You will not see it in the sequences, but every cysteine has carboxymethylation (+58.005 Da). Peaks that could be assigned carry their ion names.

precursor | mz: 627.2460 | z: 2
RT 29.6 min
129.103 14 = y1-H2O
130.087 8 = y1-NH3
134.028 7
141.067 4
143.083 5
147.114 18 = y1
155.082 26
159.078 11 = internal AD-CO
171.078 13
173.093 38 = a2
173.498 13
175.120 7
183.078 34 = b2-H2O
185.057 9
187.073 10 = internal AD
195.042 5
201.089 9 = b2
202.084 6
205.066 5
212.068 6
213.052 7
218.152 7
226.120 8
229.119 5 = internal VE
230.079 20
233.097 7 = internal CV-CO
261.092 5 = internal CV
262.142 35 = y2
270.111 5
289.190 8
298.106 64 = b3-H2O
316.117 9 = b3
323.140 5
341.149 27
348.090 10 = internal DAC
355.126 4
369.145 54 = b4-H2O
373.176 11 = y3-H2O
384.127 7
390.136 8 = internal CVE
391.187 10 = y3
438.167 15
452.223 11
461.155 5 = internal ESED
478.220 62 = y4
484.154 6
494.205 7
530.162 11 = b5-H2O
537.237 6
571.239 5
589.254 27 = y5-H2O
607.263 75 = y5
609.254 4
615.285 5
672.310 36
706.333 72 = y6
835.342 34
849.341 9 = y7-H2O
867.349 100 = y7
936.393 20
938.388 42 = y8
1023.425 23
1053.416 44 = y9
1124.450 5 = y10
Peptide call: EADACVESEDK
Reliability: 99%
Mods: only the fixed ones; Chemical formula: C48H76N12O25S; Theoretical neutral mass: 1252.4765 Da

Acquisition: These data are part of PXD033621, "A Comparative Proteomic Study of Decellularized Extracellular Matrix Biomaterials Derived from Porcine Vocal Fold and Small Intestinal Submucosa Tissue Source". Sampled organism(s): Sus scrofa. Sample conditions: material: small intestinal submucosa; treatment: decellularized (commercial). Digestion: trypsin. Instrument: Orbitrap Fusion.